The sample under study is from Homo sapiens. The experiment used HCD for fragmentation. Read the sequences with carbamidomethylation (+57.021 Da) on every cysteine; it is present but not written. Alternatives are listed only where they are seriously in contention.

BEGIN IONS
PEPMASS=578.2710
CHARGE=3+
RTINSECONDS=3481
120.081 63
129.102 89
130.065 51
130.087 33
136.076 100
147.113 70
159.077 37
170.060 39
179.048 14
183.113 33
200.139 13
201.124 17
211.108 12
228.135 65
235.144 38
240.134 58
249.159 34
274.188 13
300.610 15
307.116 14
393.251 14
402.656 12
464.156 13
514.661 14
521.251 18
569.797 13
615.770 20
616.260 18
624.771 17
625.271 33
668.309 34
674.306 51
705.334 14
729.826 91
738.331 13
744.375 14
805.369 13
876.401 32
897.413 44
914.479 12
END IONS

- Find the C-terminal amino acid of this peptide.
  Lysine, i.e. K.

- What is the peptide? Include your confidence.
  GTVQVENEAHCDFVK
How sure: 99%
Could also be: none

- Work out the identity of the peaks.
  120.08 [imm(F)]; 129.10 [y1-H2O]; 130.09 [y1-NH3]; 147.11 [y1]; 159.08 [b2]; 183.11 [int(TV-H2O)]; 200.14 [int(VQ-CO)]; 201.12 [int(TV)]; 228.14 [int(VQ)]; 240.13 [b3-H2O]; 393.25 [y3]; 615.77 [y10-H2O++]; 616.26 [y10-NH3++]; 624.77 [y10++]; 668.31 [y5]; 674.31 [y11++]; 729.83 [y12-NH3++]; 738.33 [y12++]; 805.37 [y6]; 876.40 [y7]

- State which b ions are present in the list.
  b2.

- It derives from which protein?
  Septin-6 (SEPTIN6, Q14141), residues 259 to 273.

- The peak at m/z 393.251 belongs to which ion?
  At m/z 393.251: y3, corresponding to the last 3 residues (FVK), charge 1+.

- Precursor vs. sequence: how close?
  Calculation gives m/z 578.2702, hence an error of +1.5 ppm.